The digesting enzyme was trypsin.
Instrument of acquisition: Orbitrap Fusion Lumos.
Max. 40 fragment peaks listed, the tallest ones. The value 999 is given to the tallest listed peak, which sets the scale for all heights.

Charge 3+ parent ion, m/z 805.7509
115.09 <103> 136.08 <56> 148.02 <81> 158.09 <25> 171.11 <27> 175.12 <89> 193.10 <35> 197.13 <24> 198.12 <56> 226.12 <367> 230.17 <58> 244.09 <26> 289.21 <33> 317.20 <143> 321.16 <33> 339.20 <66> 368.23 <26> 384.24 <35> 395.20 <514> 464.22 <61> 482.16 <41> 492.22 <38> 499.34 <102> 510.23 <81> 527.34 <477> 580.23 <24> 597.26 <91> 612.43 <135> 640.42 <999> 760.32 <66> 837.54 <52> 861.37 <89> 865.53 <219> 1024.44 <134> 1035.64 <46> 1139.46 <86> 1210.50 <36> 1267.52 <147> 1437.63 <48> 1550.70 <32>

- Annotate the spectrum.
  {"175.12": "y1", "395.20": "y3", "510.23": "y4", "597.26": "y5", "760.32": "y6", "861.37": "y7", "1024.44": "y8", "1139.46": "y9", "1210.50": "y10", "1267.52": "y11", "1437.63": "y13", "1550.70": "y14", "317.20": "b1", "527.34": "b3", "640.42": "b4", "865.53": "b6", "1035.64": "b8", "158.09": "y1-NH3", "321.16": "y2-NH3", "492.22": "y4-H2O", "580.23": "y5-NH3", "289.21": "a1", "499.34": "a3", "612.43": "a4", "837.54": "a6", "171.11": "int LG", "198.12": "int PQ-CO", "226.12": "int PQ", "244.09": "int GAD", "339.20": "int LPQ", "136.08": "imm(Y)", "230.17": "cleaved tag"}

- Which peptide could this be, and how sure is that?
  (+229.16)-SPLLPQLGLGADYTYSN(+0.98)GYR
Reliability: confident

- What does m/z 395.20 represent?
  The identity of the m/z 395.20 peak is y3: the last 3 residues (GYR), charge 1+.

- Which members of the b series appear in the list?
  b1, b3, b4, b6 and b8.

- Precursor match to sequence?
  Theoretical m/z = 805.7513, thus error = -0.5 ppm.

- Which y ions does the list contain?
  y1, y3, y4, y5, y6, y7, y8, y9, y10, y11, y13 and y14.